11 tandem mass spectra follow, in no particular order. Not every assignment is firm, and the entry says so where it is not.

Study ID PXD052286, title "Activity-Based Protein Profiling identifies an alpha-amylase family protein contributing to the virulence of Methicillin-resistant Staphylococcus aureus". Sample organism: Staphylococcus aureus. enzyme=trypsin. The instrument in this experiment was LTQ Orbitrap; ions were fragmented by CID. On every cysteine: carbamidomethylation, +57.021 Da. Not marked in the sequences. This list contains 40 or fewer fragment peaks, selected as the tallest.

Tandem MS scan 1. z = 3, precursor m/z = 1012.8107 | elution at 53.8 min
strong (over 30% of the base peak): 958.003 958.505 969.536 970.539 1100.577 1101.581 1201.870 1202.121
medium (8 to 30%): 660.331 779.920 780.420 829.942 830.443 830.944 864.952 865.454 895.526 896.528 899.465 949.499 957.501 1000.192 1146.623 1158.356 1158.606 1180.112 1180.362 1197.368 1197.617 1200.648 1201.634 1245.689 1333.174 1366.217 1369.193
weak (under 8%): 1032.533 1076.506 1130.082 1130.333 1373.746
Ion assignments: no ion series assigned
Rank 1: unassigned

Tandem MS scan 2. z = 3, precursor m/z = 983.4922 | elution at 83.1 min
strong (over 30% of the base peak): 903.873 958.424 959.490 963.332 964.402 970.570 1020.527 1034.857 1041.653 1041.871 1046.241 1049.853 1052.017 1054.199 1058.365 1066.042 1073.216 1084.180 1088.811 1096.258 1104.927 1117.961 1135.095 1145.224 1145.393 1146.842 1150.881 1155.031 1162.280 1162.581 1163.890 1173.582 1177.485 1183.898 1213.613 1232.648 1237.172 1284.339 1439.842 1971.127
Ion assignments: no ion series assigned
Rank 1: unknown

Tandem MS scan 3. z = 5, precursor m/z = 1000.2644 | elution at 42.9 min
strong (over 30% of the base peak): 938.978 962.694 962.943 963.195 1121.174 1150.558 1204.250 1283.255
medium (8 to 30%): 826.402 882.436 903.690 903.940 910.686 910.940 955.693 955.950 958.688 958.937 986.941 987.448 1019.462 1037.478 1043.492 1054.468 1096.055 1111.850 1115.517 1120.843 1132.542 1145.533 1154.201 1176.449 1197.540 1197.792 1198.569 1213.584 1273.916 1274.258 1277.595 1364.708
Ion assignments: no ion series assigned
Rank 1: no reliable match

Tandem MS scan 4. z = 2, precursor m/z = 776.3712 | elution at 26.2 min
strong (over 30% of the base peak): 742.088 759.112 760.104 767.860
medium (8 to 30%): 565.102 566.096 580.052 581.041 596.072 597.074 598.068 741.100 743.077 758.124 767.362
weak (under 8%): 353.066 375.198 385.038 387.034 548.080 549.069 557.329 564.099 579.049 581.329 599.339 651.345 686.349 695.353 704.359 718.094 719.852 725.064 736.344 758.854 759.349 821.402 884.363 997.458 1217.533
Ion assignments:
y3+ +EAR: 375.198
y5+ +YI: 651.345
b8-NH3+: 884.363
prec-H2O++: 767.362
prec-NH3++: 767.860
Rank 1: QIDETANEYIEAR
Probability correct: 0.30
Also possible: none found

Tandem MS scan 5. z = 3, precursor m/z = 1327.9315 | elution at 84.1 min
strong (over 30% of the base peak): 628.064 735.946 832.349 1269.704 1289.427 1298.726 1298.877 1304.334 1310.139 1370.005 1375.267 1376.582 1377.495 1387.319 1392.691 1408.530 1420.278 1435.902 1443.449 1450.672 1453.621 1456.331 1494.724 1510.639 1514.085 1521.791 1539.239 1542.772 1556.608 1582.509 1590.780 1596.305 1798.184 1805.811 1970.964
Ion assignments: no ion series assigned
Rank 1: unidentified

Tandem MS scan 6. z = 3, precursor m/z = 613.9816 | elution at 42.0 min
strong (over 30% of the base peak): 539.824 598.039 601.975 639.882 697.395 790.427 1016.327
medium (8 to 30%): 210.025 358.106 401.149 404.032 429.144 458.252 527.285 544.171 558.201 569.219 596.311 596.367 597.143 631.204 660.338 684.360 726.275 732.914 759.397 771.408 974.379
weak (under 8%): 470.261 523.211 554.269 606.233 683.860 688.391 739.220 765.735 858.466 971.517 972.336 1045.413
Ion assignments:
y9++: 539.824
y10++ +I: 596.367
y11++ +S: 639.882
y12++ +D: 697.395
y13++ +A: 732.914
y14++ +D: 790.427
y14+++: 527.285
y12-H2O++: 688.391
b3-H2O+: 358.106
b4-H2O+: 429.144
b5-H2O+: 544.171
b6-H2O+: 631.204
Rank 1: EMDADSIPINFLHPIK
Probability correct: 0.90
Also possible: none found
Chemical formula: C83H130N20O25S
Explained intensity: 51%
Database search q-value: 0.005

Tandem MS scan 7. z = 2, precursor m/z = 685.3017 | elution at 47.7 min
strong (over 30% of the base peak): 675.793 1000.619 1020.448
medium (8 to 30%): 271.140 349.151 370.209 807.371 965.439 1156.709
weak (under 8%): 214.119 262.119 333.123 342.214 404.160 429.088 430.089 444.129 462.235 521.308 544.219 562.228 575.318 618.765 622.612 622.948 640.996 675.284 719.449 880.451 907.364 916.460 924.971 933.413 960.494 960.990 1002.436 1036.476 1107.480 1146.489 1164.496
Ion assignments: no ion series assigned
Rank 1: unknown

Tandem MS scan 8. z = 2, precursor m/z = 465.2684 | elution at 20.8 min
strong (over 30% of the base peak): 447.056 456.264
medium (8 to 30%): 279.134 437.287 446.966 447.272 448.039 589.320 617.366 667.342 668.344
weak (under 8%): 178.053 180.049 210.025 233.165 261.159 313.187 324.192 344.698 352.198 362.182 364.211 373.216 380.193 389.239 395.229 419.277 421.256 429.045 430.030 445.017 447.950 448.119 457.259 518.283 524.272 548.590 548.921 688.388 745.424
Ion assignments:
y3+ +LEK: 389.239
y4+ +E: 518.283
y5+ +A: 589.320
y6+ +V: 688.388
y6++: 344.698
b3-NH3+: 324.192
b4-NH3+: 395.229
b5-NH3+: 524.272
prec-H2O++: 456.264
Rank 1: QIVAELEK
Probability correct: 0.85
Also possible: none found
Chemical formula: C41H72N10O14
Explained intensity: 40%
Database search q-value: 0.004

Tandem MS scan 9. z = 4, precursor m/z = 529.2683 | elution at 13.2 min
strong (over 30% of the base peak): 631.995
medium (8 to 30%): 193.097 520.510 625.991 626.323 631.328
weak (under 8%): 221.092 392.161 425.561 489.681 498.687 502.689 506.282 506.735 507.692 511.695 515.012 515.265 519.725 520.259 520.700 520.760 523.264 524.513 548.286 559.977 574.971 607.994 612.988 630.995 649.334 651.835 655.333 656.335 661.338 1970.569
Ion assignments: no ion series assigned
Rank 1: no reliable match

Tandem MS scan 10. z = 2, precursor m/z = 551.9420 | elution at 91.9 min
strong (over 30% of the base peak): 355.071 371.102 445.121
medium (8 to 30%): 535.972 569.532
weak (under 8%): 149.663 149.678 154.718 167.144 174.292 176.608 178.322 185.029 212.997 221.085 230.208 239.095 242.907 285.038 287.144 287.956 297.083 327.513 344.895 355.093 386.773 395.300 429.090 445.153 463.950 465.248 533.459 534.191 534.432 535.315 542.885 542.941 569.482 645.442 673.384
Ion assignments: no ion series assigned
Rank 1: unidentified

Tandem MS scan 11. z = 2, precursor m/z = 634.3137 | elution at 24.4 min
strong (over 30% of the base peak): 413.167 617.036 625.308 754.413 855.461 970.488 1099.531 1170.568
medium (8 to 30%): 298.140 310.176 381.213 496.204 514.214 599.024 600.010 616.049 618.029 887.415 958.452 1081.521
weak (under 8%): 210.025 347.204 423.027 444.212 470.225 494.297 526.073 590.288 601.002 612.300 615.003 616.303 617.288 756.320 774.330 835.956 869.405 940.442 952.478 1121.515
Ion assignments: no ion series assigned
Rank 1: no reliable match